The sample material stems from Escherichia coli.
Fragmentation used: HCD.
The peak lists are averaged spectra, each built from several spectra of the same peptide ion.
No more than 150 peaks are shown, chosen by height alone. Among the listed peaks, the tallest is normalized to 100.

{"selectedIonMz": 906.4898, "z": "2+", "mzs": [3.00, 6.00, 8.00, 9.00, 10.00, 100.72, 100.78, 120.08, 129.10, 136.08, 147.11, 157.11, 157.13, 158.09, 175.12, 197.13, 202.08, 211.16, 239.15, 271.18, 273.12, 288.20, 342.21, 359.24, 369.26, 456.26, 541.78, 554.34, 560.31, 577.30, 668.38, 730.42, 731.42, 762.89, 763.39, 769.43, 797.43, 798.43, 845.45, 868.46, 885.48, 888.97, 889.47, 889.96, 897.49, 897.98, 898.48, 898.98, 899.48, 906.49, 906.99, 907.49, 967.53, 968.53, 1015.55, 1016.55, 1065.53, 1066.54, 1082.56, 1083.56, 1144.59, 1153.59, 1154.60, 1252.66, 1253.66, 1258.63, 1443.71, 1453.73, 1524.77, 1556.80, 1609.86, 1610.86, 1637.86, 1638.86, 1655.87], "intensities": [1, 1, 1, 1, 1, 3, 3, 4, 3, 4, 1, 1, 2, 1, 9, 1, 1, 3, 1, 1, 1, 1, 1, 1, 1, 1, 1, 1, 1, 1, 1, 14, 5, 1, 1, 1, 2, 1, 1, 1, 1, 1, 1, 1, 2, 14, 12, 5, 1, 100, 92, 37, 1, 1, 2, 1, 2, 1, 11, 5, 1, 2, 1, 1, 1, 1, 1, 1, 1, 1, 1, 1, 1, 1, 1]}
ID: RVIGQNEAVDAVSNAIR - 0.99
Modified residues: none
Theoretical neutral mass: 1810.9650 Da
Backbone bonds with an ion: 14 of 16
From protein: Chaperone protein ClpB (clpB, P63284)
Species: Escherichia coli
Residues the ladder does not order: G4-Q5, S13-N14
Annotation:
y1	175.12
y2	288.20
y3	359.24
y5	560.31
y7	730.42
y8	845.45
y10	1015.55
y11	1144.59
y12	1258.63
y14	1443.71
y15	1556.80
y16	1655.87
b3	369.26
b5	554.34
b6	668.38
b7	797.43
b8	868.46
b9	967.53
b10	1082.56
b10^2	541.78
b11	1153.59
b11^2	577.30
b12	1252.66
b14	1453.73
b15	1524.77
b15^2	762.89
b16	1637.86
y1-H2O	157.11
y1-NH3	158.09
y2-NH3	271.18
y3-NH3	342.21
y4-NH3	456.26
b2-NH3	239.15
b10-NH3	1065.53
a7	769.43
a16	1609.86
precursor-H2O^2	897.49
precursor-NH3^2	897.98
precursor^2	906.49
int(SN)	202.08
int(SNA)	273.12
y7 13C	731.42
b15^2 13C	763.39
b7 13C	798.43
precursor-NH3^2 13C	898.48
precursor-NH3^2 13C2	898.98
precursor-NH3^2 13C3	899.48
precursor^2 13C	906.99
precursor^2 13C2	907.49
b9 13C	968.53
y10 13C	1016.55
b10-NH3 13C	1066.54
b10 13C	1083.56
b11 13C	1154.60
b12 13C	1253.66
a16 13C	1610.86
b16 13C	1638.86